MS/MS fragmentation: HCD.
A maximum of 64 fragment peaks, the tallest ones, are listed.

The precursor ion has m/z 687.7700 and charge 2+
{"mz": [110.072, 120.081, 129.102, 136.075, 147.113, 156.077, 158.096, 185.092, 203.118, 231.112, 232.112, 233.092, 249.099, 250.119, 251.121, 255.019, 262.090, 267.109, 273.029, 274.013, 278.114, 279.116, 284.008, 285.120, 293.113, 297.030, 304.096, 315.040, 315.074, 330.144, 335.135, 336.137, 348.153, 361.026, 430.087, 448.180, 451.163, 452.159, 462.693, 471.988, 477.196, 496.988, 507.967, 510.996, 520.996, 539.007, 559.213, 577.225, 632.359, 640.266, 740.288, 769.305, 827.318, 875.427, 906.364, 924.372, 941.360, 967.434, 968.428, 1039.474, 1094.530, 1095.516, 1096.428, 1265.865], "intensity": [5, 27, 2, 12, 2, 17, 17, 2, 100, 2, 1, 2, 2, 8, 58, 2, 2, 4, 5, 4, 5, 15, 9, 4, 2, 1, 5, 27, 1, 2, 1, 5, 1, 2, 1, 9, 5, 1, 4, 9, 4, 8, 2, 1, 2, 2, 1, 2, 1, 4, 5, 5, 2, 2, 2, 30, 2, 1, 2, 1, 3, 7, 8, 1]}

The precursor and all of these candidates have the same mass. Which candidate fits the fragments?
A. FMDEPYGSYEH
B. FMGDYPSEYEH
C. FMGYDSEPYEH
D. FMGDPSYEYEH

Option D, FMGDPSYEYEH. b and y ion matches: 5 for A, 10 for B, 6 for C and 12 for D.

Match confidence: 99%
Annotated peaks:
| m/z | ion |
|---|---|
| 251.121 | a2 |
| 924.372 | y7 |
| 120.081 | immonium F |
| 156.077 | y1 |
| 279.116 | b2 |
| 136.075 | immonium Y |
| 448.180 | y3 |
| 1096.428 | y9 |
| 336.137 | b3 |
| 304.096 | int MGD |
| 110.072 | immonium H |
| 740.288 | y5 |
| 769.305 | int PSYEYE |
| 451.163 | b4 |
| 267.109 | y2-H2O |
| 285.120 | y2 |
| 477.196 | int PSYE |
| 462.693 | y7++ |
| 577.225 | y4 |
| 827.318 | y6 |
| 906.364 | y7-H2O |
| 185.092 | int PS |
| 330.144 | int PSY-H2O |
| 293.113 | int YE |
| 559.213 | y4-H2O |
| 348.153 | int PSY |